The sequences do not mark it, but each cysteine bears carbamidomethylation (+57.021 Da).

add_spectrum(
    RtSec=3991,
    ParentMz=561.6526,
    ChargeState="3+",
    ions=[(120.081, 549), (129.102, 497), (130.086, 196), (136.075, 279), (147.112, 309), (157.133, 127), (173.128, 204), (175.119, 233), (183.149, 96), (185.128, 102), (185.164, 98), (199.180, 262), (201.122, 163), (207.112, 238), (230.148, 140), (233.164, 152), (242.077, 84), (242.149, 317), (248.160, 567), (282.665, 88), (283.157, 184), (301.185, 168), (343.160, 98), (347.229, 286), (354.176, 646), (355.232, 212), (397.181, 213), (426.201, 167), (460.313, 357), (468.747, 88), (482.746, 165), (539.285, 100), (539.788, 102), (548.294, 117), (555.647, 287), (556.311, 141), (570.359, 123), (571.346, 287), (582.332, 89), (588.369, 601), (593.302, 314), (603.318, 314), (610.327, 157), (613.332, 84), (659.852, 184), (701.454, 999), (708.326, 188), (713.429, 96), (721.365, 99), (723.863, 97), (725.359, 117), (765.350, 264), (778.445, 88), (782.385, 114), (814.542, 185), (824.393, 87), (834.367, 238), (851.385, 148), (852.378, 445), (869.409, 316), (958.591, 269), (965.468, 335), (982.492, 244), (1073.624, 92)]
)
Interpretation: QERPVN[Deamidated]GSLLQLVTK (prob. 99%)
PTMs: deamidation on N6
Elemental formula: C73H127N21O24
Calculated mass: 1681.9363 Da
Intensity explained: 75%
Taxon: Nasonia vitripennis
Measured neutral mass: 1681.936 Da
Stretches of unproven order: Q1-E2, R3-V5
Peak annotations: {"y1": 147.112, "y2": 248.160, "y3": 347.229, "y4": 460.313, "y5": 588.369, "y6": 701.454, "y7": 814.542, "y9": 958.591, "y10": 1073.624, "y13(2+)": 713.429, "b5": 610.327, "b6": 725.359, "b7": 782.385, "b8": 869.409, "b9": 982.492, "b10(2+)": 548.294, "y1-H2O": 129.102, "y1-NH3": 130.086, "y2-H2O": 230.148, "y5-H2O": 570.359, "y5-NH3": 571.346, "b3-NH3": 397.181, "b5-NH3": 593.302, "b6-NH3": 708.326, "b6-H2O(2+)": 354.176, "b7-NH3": 765.350, "b8-H2O": 851.385, "b8-NH3": 852.378, "b8-H2O(2+)": 426.201, "b9-NH3": 965.468, "b9-H2O(2+)": 482.746, "b10-H2O(2+)": 539.285, "b10-NH3(2+)": 539.788, "b11-H2O(2+)": 603.318, "b12-H2O(2+)": 659.852, "a5": 582.332, "prec-H2O(3+)": 555.647, "internal-SL-CO": 173.128, "internal-SL": 201.122, "internal-LQ": 242.149, "internal-LLQ": 355.232}

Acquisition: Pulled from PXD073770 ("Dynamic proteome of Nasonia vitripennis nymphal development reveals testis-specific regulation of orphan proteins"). Material from Nasonia vitripennis was analysed. Digestion of the proteins employed trypsin. Instrument used: Q Exactive HF.